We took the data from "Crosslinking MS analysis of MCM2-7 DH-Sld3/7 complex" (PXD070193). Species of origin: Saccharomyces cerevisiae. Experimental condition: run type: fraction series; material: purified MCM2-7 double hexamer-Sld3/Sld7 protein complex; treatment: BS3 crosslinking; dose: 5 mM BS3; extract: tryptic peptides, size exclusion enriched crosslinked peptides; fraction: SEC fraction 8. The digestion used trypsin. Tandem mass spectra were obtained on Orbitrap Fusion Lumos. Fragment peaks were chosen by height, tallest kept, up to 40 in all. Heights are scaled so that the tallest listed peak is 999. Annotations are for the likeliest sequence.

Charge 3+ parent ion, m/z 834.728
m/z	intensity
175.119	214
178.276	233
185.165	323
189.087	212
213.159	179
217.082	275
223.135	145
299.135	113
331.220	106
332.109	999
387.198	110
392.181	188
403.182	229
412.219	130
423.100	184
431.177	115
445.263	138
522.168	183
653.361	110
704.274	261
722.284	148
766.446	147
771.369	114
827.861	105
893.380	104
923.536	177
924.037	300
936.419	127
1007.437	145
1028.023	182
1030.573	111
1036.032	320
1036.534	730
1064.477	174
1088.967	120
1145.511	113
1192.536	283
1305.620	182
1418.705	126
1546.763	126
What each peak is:
y1	175.119
y3	387.198
y13(2+)	827.861
y14(2+)	893.380
y16(2+)	1007.437
y17(2+)	1088.967
y18(2+)	1145.511
b2	213.159
a2	185.165
Likeliest peptide: VILYDIMSNLDYIYM[Oxidation]DHPDR (0.90)
Modifications: oxidation on M15
Share of listed intensity explained: 17%
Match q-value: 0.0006
Order taken from the database: V1-I2, D5-I6, S8-H17, P18-D19